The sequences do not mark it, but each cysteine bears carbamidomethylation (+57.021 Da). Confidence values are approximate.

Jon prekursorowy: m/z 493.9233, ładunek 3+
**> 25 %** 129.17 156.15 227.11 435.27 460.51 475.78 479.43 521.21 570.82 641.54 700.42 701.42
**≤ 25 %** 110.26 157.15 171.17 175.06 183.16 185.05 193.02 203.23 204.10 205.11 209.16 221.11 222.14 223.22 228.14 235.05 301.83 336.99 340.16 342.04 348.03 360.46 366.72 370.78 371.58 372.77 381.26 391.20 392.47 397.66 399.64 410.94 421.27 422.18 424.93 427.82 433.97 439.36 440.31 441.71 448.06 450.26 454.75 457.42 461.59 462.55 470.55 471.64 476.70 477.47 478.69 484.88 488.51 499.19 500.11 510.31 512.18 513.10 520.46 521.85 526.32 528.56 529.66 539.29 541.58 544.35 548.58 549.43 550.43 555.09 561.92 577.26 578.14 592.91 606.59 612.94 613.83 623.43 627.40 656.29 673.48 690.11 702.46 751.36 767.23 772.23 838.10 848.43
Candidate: TPKRDEDGAAVIAH
Probability correct: 99%
Modified residues: none | Molecular formula: C62H102N20O22 | Precursor mass error: +0.2 ppm | Explained intensity: 29% | Cleavages seen: 10 of 13 | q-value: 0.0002 | Observed mass: 1478.748 Da | Order not fixed by the main ion series: D5-G8
Interpreted peaks: y1 156.15, y2 227.11, y3 340.16, y4 439.36, y5 510.31, y10++ 499.19, y11++ 577.26, y12++ 641.54, y13++ 690.11, y13+++ 460.51, b8++ 450.26, b10++ 521.21, b10+++ 348.03, b11++ 570.82, b12++ 627.40, immonium H 110.26

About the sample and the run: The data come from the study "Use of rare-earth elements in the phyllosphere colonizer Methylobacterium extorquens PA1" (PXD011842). Source organism: Methylorubrum extorquens PA1. Proteins were cut into peptides with trypsin. Precursors were fragmented using HCD; instrument: Orbitrap Fusion. Fragment masses are of low resolution, good to about 0.5 m/z.